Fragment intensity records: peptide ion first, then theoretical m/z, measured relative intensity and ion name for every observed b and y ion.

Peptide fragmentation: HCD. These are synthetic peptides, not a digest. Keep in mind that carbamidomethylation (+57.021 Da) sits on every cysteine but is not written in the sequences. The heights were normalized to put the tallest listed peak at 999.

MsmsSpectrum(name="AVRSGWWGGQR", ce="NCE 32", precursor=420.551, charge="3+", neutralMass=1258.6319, ms2=[
    (657.347, 310, "b6"),
    (603.300, 200, "y5"),
    (594.805, 20, "y10(2+)"),
    (545.271, 40, "y9(2+)"),
    (471.267, 120, "b5"),
    (417.220, 999, "y4"),
    (414.246, 20, "b4"),
    (360.199, 130, "y3"),
    (329.177, 10, "b6(2+)"),
    (327.214, 40, "b3"),
    (303.178, 30, "y2"),
    (175.119, 120, "y1"),
    (171.113, 20, "b2")
])

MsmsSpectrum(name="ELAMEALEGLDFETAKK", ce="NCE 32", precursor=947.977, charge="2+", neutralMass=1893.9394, ms2=[
    (1652.820, 134, "y15"),
    (1581.783, 207, "y14"),
    (1450.742, 402, "y13"),
    (1321.700, 719, "y12"),
    (1250.663, 695, "y11"),
    (1137.579, 865, "y10"),
    (1008.536, 999, "y9"),
    (951.515, 122, "y8"),
    (887.418, 110, "b8"),
    (838.430, 317, "y7"),
    (826.914, 97, "y15(2+)"),
    (791.395, 134, "y14(2+)"),
    (725.875, 110, "y13(2+)"),
    (723.404, 402, "y6"),
    (645.291, 353, "b6"),
    (576.335, 158, "y5"),
    (574.254, 219, "b5"),
    (447.293, 329, "y4"),
    (445.212, 134, "b4"),
    (346.245, 97, "y3"),
    (314.171, 779, "b3"),
    (275.208, 134, "y2"),
    (243.134, 451, "b2"),
    (147.113, 183, "y1")
])

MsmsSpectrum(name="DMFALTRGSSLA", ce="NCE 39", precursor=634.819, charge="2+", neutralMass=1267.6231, ms2=[
    (1066.499, 130, "b10"),
    (1022.563, 519, "y10"),
    (979.467, 40, "b9"),
    (892.435, 20, "b8"),
    (875.495, 999, "y9"),
    (835.413, 50, "b7"),
    (804.457, 859, "y8"),
    (691.373, 599, "y7"),
    (590.326, 170, "y6"),
    (578.264, 20, "b5"),
    (465.180, 130, "b4"),
    (394.143, 350, "b3"),
    (247.075, 869, "b2"),
    (203.139, 150, "y2")
])

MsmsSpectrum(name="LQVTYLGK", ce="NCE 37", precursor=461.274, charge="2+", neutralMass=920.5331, ms2=[
    (808.456, 80, "y7"),
    (680.398, 500, "y6"),
    (581.329, 440, "y5"),
    (480.282, 400, "y4"),
    (341.218, 20, "b3"),
    (317.218, 849, "y3"),
    (291.168, 10, "y5(2+)"),
    (242.150, 579, "b2"),
    (204.134, 999, "y2"),
    (147.113, 210, "y1")
])

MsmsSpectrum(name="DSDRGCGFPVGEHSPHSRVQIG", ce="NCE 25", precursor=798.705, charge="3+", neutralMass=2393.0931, ms2=[
    (1277.521, 138, "b12"),
    (1117.586, 103, "y10"),
    (1039.466, 103, "b19(2+)"),
    (980.527, 379, "y9"),
    (895.336, 207, "b8"),
    (893.495, 758, "y8"),
    (868.366, 69, "b16(2+)"),
    (796.442, 69, "y7"),
    (751.310, 999, "b14(2+)"),
    (750.389, 241, "y14(2+)"),
    (707.794, 448, "b13(2+)"),
    (652.329, 172, "y12(2+)"),
    (639.264, 69, "b12(2+)"),
    (559.297, 241, "y10(2+)"),
    (496.698, 103, "b9(2+)"),
    (490.767, 69, "y9(2+)"),
    (447.251, 138, "y8(2+)"),
    (398.725, 69, "y7(2+)"),
    (189.123, 69, "y2")
])

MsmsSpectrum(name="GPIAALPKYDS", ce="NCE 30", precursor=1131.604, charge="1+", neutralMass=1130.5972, ms2=[
    (1026.562, 70, "b10"),
    (911.535, 100, "b9"),
    (864.446, 50, "y8"),
    (793.409, 30, "y7"),
    (748.472, 10, "b8"),
    (722.372, 150, "y6"),
    (620.377, 20, "b7"),
    (609.288, 999, "y5"),
    (523.324, 210, "b6"),
    (512.235, 70, "y4"),
    (410.240, 280, "b5"),
    (384.140, 20, "y3"),
    (339.203, 70, "b4"),
    (268.166, 70, "b3"),
    (155.081, 30, "b2")
])

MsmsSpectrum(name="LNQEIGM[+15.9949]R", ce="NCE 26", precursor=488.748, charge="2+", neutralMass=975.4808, ms2=[
    (863.404, 300, "y7"),
    (749.361, 999, "y6"),
    (621.302, 649, "y5"),
    (598.320, 40, "b5"),
    (492.260, 739, "y4"),
    (485.235, 170, "b4"),
    (432.206, 320, "y7(2+)"),
    (379.176, 909, "y3"),
    (375.184, 220, "y6(2+)"),
    (356.193, 150, "b3"),
    (322.154, 40, "y2"),
    (228.134, 549, "b2"),
    (175.119, 90, "y1")
])

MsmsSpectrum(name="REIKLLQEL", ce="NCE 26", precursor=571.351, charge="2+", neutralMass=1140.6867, ms2=[
    (881.557, 340, "b7"),
    (753.498, 529, "b6"),
    (640.414, 260, "b5"),
    (527.330, 170, "b4"),
    (505.803, 999, "b8(2+)"),
    (502.287, 60, "y4"),
    (441.282, 240, "b7(2+)"),
    (399.235, 110, "b3"),
    (389.203, 160, "y3"),
    (377.253, 40, "b6(2+)"),
    (286.151, 40, "b2"),
    (261.145, 100, "y2"),
    (132.102, 90, "y1")
])

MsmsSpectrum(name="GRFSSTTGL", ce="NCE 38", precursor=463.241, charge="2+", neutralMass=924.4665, ms2=[
    (794.379, 240, "b8"),
    (737.358, 110, "b7"),
    (636.310, 200, "b6"),
    (535.262, 230, "b5"),
    (448.230, 170, "b4"),
    (361.198, 70, "b3"),
    (290.171, 60, "y3"),
    (214.130, 210, "b2"),
    (189.123, 819, "y2"),
    (132.102, 999, "y1")
])

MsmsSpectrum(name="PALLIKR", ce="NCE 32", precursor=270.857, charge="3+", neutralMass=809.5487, ms2=[
    (642.466, 30, "y5"),
    (529.382, 410, "y4"),
    (416.298, 490, "y3"),
    (303.214, 509, "y2"),
    (282.181, 400, "b3"),
    (265.195, 60, "y4(2+)"),
    (175.119, 999, "y1"),
    (169.097, 699, "b2")
])

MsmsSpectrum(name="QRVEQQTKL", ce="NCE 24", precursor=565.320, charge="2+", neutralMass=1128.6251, ms2=[
    (998.538, 51, "b8"),
    (870.443, 999, "b7"),
    (845.473, 51, "y7"),
    (769.395, 435, "b6"),
    (746.404, 26, "y6"),
    (641.337, 179, "b5"),
    (617.362, 102, "y5"),
    (513.278, 205, "b4"),
    (499.773, 666, "b8(2+)"),
    (489.303, 51, "y4"),
    (435.725, 179, "b7(2+)"),
    (385.201, 26, "b6(2+)"),
    (361.245, 154, "y3"),
    (285.167, 51, "b2"),
    (260.197, 333, "y2")
])